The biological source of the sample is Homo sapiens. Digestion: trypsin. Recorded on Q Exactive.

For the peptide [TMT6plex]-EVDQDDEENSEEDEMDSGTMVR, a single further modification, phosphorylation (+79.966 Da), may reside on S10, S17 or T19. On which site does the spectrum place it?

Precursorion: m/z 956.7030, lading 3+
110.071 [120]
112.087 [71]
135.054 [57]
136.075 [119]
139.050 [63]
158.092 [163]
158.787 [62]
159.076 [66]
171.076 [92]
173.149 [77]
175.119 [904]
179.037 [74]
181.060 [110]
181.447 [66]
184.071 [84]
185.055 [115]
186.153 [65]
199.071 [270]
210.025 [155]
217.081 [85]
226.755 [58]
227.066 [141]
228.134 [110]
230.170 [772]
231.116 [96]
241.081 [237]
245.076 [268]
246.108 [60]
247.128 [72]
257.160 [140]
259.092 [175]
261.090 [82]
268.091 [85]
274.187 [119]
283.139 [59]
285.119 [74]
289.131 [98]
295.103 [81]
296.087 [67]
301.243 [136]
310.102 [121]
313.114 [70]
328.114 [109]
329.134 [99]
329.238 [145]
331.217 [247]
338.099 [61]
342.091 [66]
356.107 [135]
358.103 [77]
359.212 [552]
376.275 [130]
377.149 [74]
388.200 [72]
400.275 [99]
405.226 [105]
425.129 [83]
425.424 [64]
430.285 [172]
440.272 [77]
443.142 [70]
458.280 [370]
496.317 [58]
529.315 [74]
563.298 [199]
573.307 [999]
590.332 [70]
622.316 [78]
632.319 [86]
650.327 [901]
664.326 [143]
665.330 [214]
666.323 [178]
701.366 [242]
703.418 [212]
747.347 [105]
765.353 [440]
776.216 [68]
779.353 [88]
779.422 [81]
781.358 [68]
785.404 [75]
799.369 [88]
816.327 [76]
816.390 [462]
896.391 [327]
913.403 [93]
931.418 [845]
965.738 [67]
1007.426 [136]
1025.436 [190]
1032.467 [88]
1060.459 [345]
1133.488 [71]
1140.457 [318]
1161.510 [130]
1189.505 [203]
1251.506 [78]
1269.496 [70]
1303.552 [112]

S10, not S17, is consistent with y6 at 650.327, y7 at 765.353 and y8 at 896.391. The fragment evidence, y6 at 650.327, y7 at 765.353 and y8 at 896.391, agrees with S10 but not with T19. With the modification at S10, the peptide reads [TMT6plex]-EVDQDDEENS[Phospho]EEDEMDSGTMVR.

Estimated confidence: near certain, 99%
Marked peaks: 112.087: immonium R-NH3, 158.092: y1-NH3, 159.076: internal-GT, 175.119: y1, 217.081: internal-DE-CO, 227.066: internal-DE-H2O, 230.170: intact tag, 231.116: internal-MV, 241.081: internal-EE-H2O, 245.076: internal-DE, 246.108: internal-SGT, 257.160: y2-NH3, 259.092: internal-EE, 261.090: internal-EM, 274.187: y2, 331.217: a1, 359.212: b1, 377.149: internal-SGTM, 388.200: y3-NH3, 405.226: y3, 430.285: a2, 440.272: b2-H2O, 458.280: b2, 563.298: y5, 573.307: b3, 632.319: y6-H2O, 650.327: y6, 701.366: b4, 747.347: y7-H2O, 765.353: y7, 799.369: b5-NH3, 816.390: b5, 896.391: y8, 913.403: b6-H2O, 931.418: b6, 1007.426: y9-H2O, 1025.436: y9, 1032.467: a7, 1060.459: b7, 1140.457: y10, 1161.510: a8, 1189.505: b8, 1251.506: y11-H2O, 1269.496: y11, 1303.552: b9